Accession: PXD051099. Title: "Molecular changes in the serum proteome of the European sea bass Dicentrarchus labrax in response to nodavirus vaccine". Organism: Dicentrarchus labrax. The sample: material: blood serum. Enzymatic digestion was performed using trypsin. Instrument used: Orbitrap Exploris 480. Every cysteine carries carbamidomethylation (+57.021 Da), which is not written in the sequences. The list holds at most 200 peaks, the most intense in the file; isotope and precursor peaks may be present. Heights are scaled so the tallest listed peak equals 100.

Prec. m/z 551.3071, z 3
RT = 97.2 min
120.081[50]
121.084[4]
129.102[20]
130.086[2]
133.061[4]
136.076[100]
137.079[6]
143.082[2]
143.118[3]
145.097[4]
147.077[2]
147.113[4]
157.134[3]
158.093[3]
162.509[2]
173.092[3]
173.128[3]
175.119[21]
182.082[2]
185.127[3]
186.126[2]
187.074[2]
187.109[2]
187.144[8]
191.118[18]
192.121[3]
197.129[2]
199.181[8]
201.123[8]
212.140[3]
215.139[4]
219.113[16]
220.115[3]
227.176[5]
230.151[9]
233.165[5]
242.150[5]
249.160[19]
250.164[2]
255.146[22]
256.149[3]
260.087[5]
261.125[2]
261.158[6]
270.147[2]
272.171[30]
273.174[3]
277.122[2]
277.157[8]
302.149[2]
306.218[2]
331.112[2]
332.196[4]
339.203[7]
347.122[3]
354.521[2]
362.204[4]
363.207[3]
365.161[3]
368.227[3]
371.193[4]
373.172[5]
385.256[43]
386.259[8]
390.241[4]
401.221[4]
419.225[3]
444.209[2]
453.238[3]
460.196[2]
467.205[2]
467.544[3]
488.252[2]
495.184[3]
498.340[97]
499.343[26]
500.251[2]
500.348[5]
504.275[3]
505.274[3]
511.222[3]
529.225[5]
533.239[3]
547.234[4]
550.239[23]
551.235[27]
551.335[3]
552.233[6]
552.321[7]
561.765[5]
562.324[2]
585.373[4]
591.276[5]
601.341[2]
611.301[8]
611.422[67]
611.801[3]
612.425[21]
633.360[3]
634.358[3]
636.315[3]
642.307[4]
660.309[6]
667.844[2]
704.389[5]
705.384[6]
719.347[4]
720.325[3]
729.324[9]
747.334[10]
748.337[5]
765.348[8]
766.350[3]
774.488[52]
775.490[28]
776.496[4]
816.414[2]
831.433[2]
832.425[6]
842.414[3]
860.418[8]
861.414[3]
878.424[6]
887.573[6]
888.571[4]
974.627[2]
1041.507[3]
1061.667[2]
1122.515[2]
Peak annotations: 175.12 y1 | 272.17 y2 | 385.26 y3 | 498.34 y4 | 611.42 y5 | 306.22 y5++ | 774.49 y6 | 887.57 y7 | 219.11 b2 | 332.20 b3 | 419.23 b4 | 591.28 b6 | 765.35 b8 | 878.42 b9 | 158.09 y1-NH3 | 255.15 y2-NH3 | 368.23 y3-NH3 | 401.22 b4-H2O | 747.33 b8-H2O | 860.42 b9-H2O | 191.12 a2 | 157.13 int AL-CO | 173.13 int LS-CO | 185.13 int AL | 199.18 int IL-CO | 201.12 int LS | 227.18 int IL | 249.16 int LY-CO | 260.09 int SGD | 277.16 int LY | 347.12 int SGDS | 373.17 int LSGD | 390.24 int LYI | 120.08 immonium F | 136.08 immonium Y | 121.08 immonium F isotope | 137.08 immonium Y isotope | 192.12 a2 isotope | 220.12 b2 isotope | 250.16 int LY-CO isotope | 256.15 y2-NH3 isotope | 273.17 y2 isotope | 386.26 y3 isotope | 499.34 y4 isotope | 500.35 y4 2nd isotope | 612.43 y5 isotope | 748.34 b8-H2O isotope | 766.35 b8 isotope | 775.49 y6 isotope | 776.50 y6 2nd isotope | 861.41 b9-H2O isotope | 888.57 y7 isotope
Peptide: FALSGDSSLYILLPR 0.99
Calculated mass: 1650.8981 Da
Neutral mass: 1650.899 Da
Further peaks fit a co-eluting peptide: LQEIFEAIAASITKN/3 at m/z 549.97, with 133.06 y1 | 242.15 b2 | 261.16 y2 | 362.20 y3 | 371.19 b3 | 633.36 y6 | 704.39 y7